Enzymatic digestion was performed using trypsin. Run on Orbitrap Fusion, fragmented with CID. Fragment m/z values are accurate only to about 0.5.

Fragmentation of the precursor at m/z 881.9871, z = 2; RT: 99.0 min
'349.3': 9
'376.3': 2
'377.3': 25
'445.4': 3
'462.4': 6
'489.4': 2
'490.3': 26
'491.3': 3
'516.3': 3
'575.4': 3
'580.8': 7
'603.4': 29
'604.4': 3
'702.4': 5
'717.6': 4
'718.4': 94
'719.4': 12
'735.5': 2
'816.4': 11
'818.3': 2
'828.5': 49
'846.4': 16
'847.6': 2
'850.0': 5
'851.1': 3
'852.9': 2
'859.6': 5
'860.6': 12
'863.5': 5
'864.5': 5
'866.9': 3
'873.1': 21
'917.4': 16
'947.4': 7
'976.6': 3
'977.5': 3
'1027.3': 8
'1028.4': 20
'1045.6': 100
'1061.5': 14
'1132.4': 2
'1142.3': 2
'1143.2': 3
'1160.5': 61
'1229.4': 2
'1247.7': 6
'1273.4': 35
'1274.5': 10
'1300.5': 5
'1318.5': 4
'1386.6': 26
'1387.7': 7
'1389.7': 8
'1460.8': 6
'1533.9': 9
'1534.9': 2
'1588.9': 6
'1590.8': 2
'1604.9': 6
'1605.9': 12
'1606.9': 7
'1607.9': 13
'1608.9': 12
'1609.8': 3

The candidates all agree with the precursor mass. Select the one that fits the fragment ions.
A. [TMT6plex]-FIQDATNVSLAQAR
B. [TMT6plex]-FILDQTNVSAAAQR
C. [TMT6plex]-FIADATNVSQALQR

[TMT6plex]-FILDQTNVSAAAQR (B).

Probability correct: 99%
Fragment matches:
y10	1045.6
b4	718.4
y11	1160.5
b5-H2O	828.5
y12	1273.4
b3	603.4
b2	490.3
y13	1386.6
b1	377.3
prec-H2O(2+)	873.1
y10-NH3	1028.4
y9	917.4
b5	846.4
b7	1061.5
b4+i	719.4
y8	816.4
y12+i	1274.5
a1	349.3
b11	1389.7
b6	947.4
y13+i	1387.7
y11(2+)	580.8
a2	462.4
b9	1247.7
b13	1588.9
b12	1460.8
y7	702.4
b10	1318.5
y5	516.3
a3	575.4
b2+i	491.3
b3+i	604.4
b5+i	847.6